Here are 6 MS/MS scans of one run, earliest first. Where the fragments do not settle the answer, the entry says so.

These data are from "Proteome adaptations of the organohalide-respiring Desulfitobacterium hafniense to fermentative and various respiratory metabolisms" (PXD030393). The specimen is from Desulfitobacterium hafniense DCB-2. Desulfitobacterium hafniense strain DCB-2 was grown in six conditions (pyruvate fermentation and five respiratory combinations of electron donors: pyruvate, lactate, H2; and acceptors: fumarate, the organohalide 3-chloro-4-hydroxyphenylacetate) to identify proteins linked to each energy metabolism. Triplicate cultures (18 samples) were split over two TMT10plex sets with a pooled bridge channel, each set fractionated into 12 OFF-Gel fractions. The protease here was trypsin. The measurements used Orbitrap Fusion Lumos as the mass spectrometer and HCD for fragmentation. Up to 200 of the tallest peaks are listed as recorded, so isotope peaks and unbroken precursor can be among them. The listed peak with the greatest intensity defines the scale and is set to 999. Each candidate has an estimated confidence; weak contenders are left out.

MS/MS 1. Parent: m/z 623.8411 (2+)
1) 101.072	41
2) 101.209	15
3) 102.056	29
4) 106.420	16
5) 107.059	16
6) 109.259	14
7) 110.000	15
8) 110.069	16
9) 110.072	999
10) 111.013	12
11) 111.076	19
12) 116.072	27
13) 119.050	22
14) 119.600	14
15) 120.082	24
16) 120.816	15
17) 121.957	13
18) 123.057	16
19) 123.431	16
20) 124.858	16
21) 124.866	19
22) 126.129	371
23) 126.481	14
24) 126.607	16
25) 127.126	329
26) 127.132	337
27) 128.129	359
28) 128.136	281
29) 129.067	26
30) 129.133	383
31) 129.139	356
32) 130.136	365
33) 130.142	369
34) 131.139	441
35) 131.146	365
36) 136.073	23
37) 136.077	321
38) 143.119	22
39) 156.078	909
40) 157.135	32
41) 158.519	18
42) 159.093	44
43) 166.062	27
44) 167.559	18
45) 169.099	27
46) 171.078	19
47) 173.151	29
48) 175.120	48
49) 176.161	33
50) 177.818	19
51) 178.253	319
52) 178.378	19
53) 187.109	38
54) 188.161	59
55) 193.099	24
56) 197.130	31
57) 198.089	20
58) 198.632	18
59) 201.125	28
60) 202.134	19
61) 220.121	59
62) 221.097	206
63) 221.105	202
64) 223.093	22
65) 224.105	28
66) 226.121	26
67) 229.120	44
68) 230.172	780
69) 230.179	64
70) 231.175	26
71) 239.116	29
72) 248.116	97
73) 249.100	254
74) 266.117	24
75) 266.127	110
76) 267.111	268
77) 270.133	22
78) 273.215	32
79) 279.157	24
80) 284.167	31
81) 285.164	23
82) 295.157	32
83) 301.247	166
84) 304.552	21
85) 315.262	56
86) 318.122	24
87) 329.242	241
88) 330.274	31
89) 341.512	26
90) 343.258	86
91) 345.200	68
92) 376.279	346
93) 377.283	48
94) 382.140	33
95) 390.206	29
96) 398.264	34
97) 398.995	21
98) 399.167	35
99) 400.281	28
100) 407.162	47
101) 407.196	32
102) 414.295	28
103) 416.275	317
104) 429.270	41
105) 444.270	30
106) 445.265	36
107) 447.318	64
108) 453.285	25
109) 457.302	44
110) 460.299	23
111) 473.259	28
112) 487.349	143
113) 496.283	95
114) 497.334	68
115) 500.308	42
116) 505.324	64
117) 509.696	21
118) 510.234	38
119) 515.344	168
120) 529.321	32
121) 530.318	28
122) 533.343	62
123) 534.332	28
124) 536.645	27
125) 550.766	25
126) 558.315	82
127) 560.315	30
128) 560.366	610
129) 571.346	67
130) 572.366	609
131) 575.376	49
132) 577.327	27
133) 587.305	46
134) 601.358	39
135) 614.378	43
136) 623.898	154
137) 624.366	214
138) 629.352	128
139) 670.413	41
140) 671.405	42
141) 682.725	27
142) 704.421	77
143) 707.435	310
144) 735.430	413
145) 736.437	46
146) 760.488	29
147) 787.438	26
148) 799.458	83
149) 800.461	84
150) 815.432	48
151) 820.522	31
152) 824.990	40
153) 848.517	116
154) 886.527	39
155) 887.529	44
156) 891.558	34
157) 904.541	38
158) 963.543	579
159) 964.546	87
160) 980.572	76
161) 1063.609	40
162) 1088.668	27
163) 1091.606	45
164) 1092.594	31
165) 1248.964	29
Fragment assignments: y1 = 156.078, y3 = 399.167, b1 = 329.242, b2 = 416.275, b3 = 515.344, b4 = 572.366, b5 = 735.430, b6 = 848.517, b7 = 963.543, b8 = 1091.606, y2-H2O = 266.127, y2-NH3 = 267.111, y3-NH3 = 382.140, y4-NH3++ = 248.116, b2-H2O = 398.264, b3-H2O = 497.334, a1 = 301.247, a3 = 487.349, a5 = 707.435, a6 = 820.522, a8 = 1063.609, internal-SV-H2O = 169.099, internal-SV = 187.109, internal-LD-CO = 201.125, internal-LD = 229.120, internal-SVGY = 407.196, imm(Q) = 101.072, imm(H) = 110.072, imm(Y) = 136.077, tag ion = 230.172, reporter ion = 126.129, reporter ion = 127.126, reporter ion = 127.132, reporter ion = 128.129, reporter ion = 128.136, reporter ion = 129.133, reporter ion = 129.139, reporter ion = 130.136, reporter ion = 130.142, reporter ion = 131.139, reporter ion = 131.146, imm(H) isotope = 111.076, tag ion isotope = 231.175, b5 isotope = 736.437, b7 isotope = 964.546
Ranking:
* (tmt)-VSVGYLDQH (prob. 0.99)

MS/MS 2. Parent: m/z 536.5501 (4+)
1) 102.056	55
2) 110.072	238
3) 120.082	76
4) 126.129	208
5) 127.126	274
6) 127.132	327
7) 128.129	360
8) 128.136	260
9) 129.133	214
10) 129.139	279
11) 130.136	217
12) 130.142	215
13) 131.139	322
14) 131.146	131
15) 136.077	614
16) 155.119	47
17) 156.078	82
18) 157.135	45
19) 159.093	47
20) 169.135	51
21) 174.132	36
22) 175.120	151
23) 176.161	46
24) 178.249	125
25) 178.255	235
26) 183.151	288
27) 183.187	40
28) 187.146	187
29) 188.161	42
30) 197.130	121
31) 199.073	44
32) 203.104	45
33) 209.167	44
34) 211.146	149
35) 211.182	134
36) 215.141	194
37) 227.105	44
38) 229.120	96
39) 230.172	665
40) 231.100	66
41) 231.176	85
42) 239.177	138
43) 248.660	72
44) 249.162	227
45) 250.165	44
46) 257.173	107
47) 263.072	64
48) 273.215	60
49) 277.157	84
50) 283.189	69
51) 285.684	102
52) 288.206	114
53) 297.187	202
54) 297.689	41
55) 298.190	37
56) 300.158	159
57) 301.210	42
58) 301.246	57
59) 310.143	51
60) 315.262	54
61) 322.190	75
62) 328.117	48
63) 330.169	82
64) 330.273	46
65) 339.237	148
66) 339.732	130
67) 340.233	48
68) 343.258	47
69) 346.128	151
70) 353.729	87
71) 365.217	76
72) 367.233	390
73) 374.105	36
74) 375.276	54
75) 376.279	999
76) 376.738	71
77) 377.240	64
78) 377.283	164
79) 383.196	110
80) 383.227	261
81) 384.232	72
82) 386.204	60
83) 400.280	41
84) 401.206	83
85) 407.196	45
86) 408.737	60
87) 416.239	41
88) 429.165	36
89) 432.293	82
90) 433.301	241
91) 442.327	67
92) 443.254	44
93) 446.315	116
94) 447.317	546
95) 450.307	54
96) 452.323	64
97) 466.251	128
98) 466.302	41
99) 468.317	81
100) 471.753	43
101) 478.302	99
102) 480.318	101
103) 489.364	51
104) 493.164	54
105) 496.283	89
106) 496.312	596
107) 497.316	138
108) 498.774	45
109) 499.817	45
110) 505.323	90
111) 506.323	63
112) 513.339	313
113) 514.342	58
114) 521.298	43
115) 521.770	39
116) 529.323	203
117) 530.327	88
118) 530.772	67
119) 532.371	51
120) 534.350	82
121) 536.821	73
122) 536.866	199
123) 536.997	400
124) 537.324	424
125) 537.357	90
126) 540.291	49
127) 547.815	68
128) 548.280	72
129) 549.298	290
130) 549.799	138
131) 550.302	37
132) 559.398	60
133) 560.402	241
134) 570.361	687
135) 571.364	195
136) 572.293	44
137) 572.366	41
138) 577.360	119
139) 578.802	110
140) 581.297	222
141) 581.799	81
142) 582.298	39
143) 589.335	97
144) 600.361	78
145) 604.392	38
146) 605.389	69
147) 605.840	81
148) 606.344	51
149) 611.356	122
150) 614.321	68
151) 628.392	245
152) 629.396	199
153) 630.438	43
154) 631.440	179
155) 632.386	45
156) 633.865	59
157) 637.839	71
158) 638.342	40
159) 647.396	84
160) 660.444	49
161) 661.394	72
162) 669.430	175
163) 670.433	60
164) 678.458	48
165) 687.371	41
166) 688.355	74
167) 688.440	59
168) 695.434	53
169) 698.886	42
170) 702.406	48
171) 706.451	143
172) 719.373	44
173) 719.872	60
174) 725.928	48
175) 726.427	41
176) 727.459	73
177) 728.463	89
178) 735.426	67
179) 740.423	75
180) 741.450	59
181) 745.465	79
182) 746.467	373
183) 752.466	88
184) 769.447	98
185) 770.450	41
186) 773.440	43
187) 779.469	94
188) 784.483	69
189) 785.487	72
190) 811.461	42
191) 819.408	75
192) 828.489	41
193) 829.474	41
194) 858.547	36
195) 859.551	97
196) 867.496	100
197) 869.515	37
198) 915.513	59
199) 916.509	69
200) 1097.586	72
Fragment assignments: y1 = 376.279, y2 = 513.339, y2++ = 257.173, y3 = 570.361, y3++ = 285.684, y4 = 669.430, y5++ = 408.737, y6++ = 466.251, y7++ = 530.772, y8++ = 581.297, y9++ = 637.839, y10++ = 719.373, b1 = 383.227, b2 = 496.312, b2++ = 248.660, b3++ = 297.187, b4 = 706.451, b4++ = 353.729, b5 = 869.515, y5-CH4SO = 752.466, y5-CH4SO++ = 376.738, y6-CH4SO = 867.496, y7-CH4SO++ = 498.774, y7-H2O++ = 521.770, y8-CH4SO = 1097.586, y8-CH4SO++ = 549.298, y8-H2O++ = 572.293, y9-CH4SO++ = 605.840, y10-CH4SO++ = 687.371, b2-H2O = 478.302, b4-H2O = 688.440, a2 = 468.317, a4 = 678.458, internal-TED-H2O = 328.117, internal-TED = 346.128, internal-TEDM(ox) = 493.164, imm(E) = 102.056, imm(H) = 110.072, imm(Y) = 136.077, tag ion = 230.172, reporter ion = 126.129, reporter ion = 127.126, reporter ion = 127.132, reporter ion = 128.129, reporter ion = 128.136, reporter ion = 129.133, reporter ion = 129.139, reporter ion = 130.136, reporter ion = 130.142, reporter ion = 131.139, reporter ion = 131.146, tag ion isotope = 231.176, b3++ isotope = 297.689, y5-CH4SO++ isotope = 377.240, y1 isotope = 377.283, b1 isotope = 384.232, b2 isotope = 497.316, y2 isotope = 514.342, y8-CH4SO++ isotope = 549.799, y8-CH4SO++ 2nd isotope = 550.302, y3 isotope = 571.364, y3 2nd isotope = 572.366, y8++ isotope = 581.799, y8++ 2nd isotope = 582.298, y9-CH4SO++ isotope = 606.344, y9++ isotope = 638.342, y4 isotope = 670.433, y10++ isotope = 719.872
Ranking:
* (tmt)-H(ox)IPIYITEDM(ox)VGHK(tmt) (prob. 0.70)

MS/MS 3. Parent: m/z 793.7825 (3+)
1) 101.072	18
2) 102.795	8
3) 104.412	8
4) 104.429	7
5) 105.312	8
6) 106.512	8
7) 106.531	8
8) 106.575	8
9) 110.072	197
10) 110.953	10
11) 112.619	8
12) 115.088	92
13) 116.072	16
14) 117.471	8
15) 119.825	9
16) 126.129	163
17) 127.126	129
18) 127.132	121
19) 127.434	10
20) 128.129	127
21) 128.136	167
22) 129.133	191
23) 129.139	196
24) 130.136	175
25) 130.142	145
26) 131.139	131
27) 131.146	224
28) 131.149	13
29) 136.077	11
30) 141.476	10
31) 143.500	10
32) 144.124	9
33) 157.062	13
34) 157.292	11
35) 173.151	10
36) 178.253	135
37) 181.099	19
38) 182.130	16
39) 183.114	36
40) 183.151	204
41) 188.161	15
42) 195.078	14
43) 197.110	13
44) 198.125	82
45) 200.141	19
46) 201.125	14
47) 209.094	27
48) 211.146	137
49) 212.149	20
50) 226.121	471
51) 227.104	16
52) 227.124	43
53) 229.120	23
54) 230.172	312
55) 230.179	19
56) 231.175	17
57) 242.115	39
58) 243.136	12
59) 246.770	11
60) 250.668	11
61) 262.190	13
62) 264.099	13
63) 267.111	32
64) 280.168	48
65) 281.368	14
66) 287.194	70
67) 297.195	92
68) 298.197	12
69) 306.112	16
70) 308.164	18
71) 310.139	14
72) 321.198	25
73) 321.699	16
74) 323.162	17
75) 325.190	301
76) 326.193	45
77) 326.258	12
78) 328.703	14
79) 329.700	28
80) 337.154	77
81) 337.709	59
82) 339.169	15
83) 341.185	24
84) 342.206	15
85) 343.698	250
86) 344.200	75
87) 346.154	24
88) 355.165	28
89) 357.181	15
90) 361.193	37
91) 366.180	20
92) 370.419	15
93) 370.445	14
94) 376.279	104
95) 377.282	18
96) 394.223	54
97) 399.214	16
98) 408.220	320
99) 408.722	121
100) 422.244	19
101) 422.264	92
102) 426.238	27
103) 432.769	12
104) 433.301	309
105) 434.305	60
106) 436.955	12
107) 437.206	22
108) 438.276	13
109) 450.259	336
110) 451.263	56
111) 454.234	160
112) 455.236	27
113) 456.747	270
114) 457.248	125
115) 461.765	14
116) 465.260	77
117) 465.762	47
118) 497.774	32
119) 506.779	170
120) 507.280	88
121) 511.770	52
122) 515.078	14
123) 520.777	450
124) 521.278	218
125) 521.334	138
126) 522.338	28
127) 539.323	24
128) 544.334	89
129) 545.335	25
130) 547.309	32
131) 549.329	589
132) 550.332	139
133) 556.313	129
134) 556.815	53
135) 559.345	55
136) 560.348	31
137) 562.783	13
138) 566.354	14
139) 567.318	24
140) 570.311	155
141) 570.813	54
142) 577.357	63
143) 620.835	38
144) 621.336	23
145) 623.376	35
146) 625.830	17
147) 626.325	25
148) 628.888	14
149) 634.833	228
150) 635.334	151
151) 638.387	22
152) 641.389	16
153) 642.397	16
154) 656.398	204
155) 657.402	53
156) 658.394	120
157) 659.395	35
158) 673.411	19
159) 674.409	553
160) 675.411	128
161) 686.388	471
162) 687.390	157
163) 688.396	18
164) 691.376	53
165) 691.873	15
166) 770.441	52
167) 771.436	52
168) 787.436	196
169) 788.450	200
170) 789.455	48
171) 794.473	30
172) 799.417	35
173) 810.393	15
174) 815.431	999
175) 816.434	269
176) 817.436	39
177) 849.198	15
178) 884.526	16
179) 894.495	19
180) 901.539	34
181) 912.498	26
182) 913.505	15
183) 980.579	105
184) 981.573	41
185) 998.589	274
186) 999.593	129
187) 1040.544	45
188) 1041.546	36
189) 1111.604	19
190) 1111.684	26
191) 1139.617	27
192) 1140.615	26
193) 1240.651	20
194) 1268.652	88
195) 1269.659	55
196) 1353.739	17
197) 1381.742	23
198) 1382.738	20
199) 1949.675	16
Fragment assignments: y1 = 376.279, y2 = 433.301, y4 = 674.409, y4++ = 337.709, y5 = 788.450, y6 = 901.539, y7 = 998.589, y8 = 1111.684, b1 = 287.194, b2 = 450.259, b3 = 549.329, b4 = 686.388, b4++ = 343.698, b5 = 815.431, b5++ = 408.220, b6++ = 456.747, b7 = 1040.544, b7++ = 520.777, b8 = 1139.617, b8++ = 570.311, b9 = 1268.652, b9++ = 634.833, b10 = 1381.742, b10++ = 691.376, y3-NH3 = 544.334, y4-H2O = 656.398, b5-H2O++ = 399.214, b7-H2O++ = 511.770, b9-H2O++ = 625.830, b9-NH3++ = 626.325, b12-H2O++ = 787.436, a2 = 422.264, a3 = 521.334, a4 = 658.394, internal-LP-CO = 183.151, internal-PQ-CO = 198.125, internal-VE-CO = 201.125, internal-EP-H2O = 209.094, internal-LP = 211.146, internal-PQ = 226.121, internal-EP = 227.104, internal-VE = 229.120, internal-P(ox)Q = 242.115, internal-EL = 243.136, internal-HE = 267.111, internal-PQV = 325.190, internal-EPQ-H2O = 337.154, internal-QVE-H2O = 339.169, internal-LNP(ox) = 341.185, internal-VEL = 342.206, internal-EPQ = 355.165, internal-QVE = 357.181, internal-VHE = 366.180, internal-LPLN = 438.276, internal-EPQV = 454.234, internal-PQVEL = 567.318, imm(Q) = 101.072, imm(H) = 110.072, imm(Y) = 136.077, tag ion = 230.172, reporter ion = 126.129, reporter ion = 127.126, reporter ion = 127.132, reporter ion = 128.129, reporter ion = 128.136, reporter ion = 129.133, reporter ion = 129.139, reporter ion = 130.136, reporter ion = 130.142, reporter ion = 131.139, reporter ion = 131.146, reporter ion = 131.149, internal-LP isotope = 212.149, internal-PQ isotope = 227.124, tag ion isotope = 231.175, internal-PQV isotope = 326.193, b4++ isotope = 344.200, y1 isotope = 377.282, b5++ isotope = 408.722, y2 isotope = 434.305, b2 isotope = 451.263, internal-EPQV isotope = 455.236, b6++ isotope = 457.248, b7++ isotope = 521.278, a3 isotope = 522.338, y3-NH3 isotope = 545.335, b3 isotope = 550.332, b8++ isotope = 570.813, b9++ isotope = 635.334, y4-H2O isotope = 657.402, a4 isotope = 659.395, y4 isotope = 675.411, b4 isotope = 687.390, b4 2nd isotope = 688.396, b10++ isotope = 691.873, y5 isotope = 789.455, b5 isotope = 816.434, b5 2nd isotope = 817.436, y7 isotope = 999.593, b7 isotope = 1041.546, b8 isotope = 1140.615, b9 isotope = 1269.659, b10 isotope = 1382.738
Ranking:
* (tmt)-GYVHEPQVELPLNP(ox)QGK(tmt) (prob. 0.50)

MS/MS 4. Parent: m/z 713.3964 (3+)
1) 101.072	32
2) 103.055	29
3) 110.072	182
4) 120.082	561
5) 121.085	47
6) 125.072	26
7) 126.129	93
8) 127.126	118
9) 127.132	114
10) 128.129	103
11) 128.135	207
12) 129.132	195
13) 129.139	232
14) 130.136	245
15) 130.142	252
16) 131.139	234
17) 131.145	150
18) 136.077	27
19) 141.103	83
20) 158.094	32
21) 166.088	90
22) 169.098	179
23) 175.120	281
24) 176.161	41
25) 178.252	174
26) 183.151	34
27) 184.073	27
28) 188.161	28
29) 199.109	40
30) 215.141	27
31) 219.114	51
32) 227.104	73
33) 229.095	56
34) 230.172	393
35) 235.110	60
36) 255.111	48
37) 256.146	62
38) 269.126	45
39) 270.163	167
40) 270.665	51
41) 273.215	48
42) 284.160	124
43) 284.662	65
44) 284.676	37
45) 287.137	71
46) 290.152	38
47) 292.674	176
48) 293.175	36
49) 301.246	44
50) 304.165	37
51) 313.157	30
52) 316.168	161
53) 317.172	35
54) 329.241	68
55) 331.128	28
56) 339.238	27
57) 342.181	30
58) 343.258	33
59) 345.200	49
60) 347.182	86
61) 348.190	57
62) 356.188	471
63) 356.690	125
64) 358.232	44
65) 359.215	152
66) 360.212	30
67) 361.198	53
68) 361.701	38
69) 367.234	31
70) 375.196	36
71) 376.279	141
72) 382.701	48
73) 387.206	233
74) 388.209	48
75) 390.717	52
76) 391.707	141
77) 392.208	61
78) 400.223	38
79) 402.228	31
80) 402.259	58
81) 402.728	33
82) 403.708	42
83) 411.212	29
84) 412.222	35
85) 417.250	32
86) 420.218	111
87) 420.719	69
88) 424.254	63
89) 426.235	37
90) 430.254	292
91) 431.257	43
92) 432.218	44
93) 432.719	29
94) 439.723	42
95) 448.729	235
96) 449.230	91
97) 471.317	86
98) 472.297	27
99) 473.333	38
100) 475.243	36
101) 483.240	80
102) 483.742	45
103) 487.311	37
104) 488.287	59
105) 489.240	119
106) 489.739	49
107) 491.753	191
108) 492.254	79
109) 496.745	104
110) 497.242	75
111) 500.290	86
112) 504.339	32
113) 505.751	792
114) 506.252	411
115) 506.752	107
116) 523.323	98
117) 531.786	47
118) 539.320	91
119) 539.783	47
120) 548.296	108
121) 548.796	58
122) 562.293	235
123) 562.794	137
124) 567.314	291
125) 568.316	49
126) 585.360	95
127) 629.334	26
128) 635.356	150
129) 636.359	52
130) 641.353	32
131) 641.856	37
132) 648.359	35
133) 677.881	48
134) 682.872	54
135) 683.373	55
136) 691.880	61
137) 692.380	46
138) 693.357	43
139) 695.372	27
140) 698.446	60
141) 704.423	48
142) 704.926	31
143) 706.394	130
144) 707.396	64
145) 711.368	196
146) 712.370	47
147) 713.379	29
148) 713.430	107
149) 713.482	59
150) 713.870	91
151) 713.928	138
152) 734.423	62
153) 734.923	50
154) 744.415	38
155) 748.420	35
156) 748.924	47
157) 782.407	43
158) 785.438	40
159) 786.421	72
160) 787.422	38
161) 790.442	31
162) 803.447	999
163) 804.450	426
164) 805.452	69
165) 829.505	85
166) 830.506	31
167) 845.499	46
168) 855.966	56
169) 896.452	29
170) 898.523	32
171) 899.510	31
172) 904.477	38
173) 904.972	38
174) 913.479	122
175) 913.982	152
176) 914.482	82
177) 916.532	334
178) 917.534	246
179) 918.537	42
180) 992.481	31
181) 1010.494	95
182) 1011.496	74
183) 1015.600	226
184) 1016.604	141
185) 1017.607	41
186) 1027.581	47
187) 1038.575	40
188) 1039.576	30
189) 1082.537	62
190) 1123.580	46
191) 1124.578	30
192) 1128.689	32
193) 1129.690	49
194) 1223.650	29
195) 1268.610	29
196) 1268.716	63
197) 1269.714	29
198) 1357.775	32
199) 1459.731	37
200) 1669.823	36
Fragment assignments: none
Ranking: none found

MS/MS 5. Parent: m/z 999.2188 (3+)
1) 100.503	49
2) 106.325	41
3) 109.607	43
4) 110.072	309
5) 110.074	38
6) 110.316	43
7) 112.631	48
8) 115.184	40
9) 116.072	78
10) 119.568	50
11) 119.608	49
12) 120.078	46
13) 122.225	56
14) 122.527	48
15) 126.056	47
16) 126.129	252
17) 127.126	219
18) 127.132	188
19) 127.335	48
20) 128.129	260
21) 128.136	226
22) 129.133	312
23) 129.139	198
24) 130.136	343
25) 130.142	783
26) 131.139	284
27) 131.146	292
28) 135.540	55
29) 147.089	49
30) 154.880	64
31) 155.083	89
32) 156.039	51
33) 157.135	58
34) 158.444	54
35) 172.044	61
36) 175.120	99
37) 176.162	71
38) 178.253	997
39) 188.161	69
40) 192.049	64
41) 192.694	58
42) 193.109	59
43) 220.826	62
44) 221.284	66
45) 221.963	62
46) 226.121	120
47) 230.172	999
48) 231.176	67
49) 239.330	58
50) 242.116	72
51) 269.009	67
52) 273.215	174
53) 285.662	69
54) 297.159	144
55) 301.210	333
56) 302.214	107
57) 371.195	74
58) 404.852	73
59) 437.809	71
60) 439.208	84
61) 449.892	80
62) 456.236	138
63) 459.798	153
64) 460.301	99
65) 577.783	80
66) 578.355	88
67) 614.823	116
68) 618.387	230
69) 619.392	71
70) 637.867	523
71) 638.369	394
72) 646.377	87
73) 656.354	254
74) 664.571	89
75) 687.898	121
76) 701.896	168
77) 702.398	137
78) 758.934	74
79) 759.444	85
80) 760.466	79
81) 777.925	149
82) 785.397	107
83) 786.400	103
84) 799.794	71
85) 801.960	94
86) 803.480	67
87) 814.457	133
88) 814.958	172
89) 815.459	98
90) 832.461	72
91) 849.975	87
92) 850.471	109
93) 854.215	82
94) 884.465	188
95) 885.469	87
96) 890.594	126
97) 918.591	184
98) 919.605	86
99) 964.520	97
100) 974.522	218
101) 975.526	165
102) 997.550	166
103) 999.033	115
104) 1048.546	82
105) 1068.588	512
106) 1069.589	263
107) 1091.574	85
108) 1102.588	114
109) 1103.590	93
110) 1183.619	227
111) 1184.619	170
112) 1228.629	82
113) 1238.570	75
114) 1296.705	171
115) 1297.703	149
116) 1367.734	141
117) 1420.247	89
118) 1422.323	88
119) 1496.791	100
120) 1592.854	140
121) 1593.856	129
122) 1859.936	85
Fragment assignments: y1 = 175.120, y4 = 456.236, y6 = 656.354, y7 = 785.397, y8 = 884.465, y9 = 997.550, y10 = 1068.588, y11 = 1183.619, y12 = 1296.705, y13 = 1367.734, y15 = 1592.854, b1 = 301.210, b4 = 918.591, b4++ = 459.798, b8++ = 637.867, b9++ = 701.896, b11++ = 814.457, b12++ = 849.975, y4-NH3 = 439.208, a1 = 273.215, a4 = 890.594, internal-PSG = 242.116, internal-PQA = 297.159, internal-AIDA = 371.195, internal-PYK(tmt) = 618.387, imm(H) = 110.072, tag ion = 230.172, reporter ion = 126.129, reporter ion = 127.126, reporter ion = 127.132, reporter ion = 128.129, reporter ion = 128.136, reporter ion = 129.133, reporter ion = 129.139, reporter ion = 130.136, reporter ion = 130.142, reporter ion = 131.139, reporter ion = 131.146, tag ion isotope = 231.176, b1 isotope = 302.214, b4++ isotope = 460.301, internal-PYK(tmt) isotope = 619.392, b8++ isotope = 638.369, b9++ isotope = 702.398, y7 isotope = 786.400, b11++ isotope = 814.958, b11++ 2nd isotope = 815.459, b12++ isotope = 850.471, y8 isotope = 885.469, y10 isotope = 1069.589, y11 isotope = 1184.619, y12 isotope = 1297.703, y15 isotope = 1593.856
Ranking:
* (tmt)-APYK(tmt)PSGDQPQAIDALVESIHSGR at M+1 (prob. 0.99)

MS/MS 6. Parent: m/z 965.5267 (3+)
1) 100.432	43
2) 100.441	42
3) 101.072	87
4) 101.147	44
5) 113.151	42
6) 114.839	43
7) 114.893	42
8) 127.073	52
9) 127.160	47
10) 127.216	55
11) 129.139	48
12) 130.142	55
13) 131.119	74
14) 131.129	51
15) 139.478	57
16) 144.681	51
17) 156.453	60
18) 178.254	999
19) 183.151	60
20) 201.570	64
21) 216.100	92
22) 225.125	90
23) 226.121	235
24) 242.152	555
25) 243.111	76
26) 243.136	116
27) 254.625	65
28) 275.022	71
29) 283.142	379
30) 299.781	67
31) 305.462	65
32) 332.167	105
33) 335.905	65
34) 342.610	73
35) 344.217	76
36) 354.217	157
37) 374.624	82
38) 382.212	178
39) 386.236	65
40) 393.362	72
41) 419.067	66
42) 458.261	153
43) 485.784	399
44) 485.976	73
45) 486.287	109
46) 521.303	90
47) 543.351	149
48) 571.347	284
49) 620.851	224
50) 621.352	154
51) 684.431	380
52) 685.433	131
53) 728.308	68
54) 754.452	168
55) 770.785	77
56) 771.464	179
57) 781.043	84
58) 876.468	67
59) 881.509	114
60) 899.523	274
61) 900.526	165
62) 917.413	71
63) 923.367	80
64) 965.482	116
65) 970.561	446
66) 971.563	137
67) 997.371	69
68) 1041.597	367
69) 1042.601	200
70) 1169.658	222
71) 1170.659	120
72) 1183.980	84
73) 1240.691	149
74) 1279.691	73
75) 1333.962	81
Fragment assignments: y7 = 754.452, b1 = 344.217, b2 = 458.261, b3 = 571.347, b4 = 684.431, b5 = 771.464, b6 = 899.523, b7 = 970.561, b8 = 1041.597, b9 = 1169.658, b10 = 1240.691, y2-H2O = 242.152, y2-NH3 = 243.136, b6-H2O = 881.509, a3 = 543.351, internal-PQG = 283.142, internal-AM(ox)L = 332.167, internal-PQGV = 382.212, imm(Q) = 101.072, reporter ion = 129.139, reporter ion = 130.142, b4 isotope = 685.433, b6 isotope = 900.526, b7 isotope = 971.563, b8 isotope = 1042.601, b9 isotope = 1170.659
Ranking:
* (tmt)-NNILSQAAQAM(ox)LAQANQQPQGVLQL (prob. 0.90)